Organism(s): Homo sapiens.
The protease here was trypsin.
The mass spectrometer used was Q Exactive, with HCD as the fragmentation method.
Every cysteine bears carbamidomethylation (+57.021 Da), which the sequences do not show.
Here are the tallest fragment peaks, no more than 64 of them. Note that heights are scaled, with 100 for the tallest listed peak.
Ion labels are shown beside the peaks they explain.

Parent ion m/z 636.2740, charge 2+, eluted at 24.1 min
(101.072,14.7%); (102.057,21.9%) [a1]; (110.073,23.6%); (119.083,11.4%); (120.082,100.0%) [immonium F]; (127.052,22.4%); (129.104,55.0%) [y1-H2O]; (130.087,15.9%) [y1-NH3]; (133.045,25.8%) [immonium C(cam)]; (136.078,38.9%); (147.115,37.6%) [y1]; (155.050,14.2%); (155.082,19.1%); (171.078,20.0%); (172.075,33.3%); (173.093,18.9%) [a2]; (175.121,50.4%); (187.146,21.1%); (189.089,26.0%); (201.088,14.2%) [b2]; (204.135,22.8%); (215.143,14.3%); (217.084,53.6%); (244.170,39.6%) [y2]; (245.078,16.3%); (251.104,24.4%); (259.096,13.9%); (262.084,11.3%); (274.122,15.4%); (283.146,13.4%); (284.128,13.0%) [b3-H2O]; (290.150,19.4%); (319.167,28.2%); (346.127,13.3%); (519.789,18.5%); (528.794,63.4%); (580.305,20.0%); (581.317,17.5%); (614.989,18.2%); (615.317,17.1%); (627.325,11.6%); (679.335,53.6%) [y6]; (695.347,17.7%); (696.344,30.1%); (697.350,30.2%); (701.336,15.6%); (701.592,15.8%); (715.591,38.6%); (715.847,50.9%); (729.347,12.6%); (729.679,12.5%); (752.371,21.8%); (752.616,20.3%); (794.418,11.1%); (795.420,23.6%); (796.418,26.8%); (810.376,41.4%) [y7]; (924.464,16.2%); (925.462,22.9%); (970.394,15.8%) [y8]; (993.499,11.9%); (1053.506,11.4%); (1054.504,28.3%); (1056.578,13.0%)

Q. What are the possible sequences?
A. EATCMGFCAPK, near certain, 99%

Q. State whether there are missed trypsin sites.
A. No missed cleavages.

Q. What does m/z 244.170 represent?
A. The peak at m/z 244.170 is y2: the last 2 residues (PK), charge 1+.

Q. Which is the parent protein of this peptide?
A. Tissue factor pathway inhibitor 2 (TFPI2, P48307), residues 142 to 152.

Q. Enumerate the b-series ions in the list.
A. b2.